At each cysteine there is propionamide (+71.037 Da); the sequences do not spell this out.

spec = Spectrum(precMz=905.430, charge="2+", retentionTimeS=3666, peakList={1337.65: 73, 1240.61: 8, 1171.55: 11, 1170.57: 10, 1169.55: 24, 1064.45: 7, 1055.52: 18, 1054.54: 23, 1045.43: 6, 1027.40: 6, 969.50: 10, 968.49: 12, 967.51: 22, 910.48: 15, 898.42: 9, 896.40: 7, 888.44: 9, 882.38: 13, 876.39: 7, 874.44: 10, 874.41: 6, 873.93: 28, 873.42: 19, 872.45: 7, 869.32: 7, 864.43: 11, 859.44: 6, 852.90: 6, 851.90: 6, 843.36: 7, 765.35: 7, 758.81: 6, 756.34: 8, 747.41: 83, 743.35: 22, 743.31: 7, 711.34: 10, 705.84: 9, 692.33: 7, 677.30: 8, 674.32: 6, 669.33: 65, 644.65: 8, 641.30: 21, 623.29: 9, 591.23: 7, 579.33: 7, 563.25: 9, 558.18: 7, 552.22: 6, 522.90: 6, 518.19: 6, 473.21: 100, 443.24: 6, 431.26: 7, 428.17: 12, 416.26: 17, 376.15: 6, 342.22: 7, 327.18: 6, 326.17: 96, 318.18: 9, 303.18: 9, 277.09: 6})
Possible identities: {"[Formyl]-LAEMPADSGYPAYLGAR": 0.80}
Peaks accounted for: y3 = 303.18; y4 = 416.26; b4 = 473.21; y5 = 579.33; b6-H2O = 623.29; b6 = 641.30; y13^2 = 669.33; y7 = 747.41; b7 = 756.34; b8 = 843.36; b9-H2O = 882.38; y8 = 910.48; y9 = 967.51; b10-H2O = 1045.43; y10 = 1054.54; y11 = 1169.55; y12 = 1240.61; y13 = 1337.65

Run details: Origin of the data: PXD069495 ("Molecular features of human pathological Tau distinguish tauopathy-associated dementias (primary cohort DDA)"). Taxonomy: Homo sapiens. Recorded for this sample: material: cerebral cortex; clinical group: chronic traumatic encephalopathy; extract: sarkosyl-insoluble fraction. Digested with trypsin. Run on timsTOF Pro.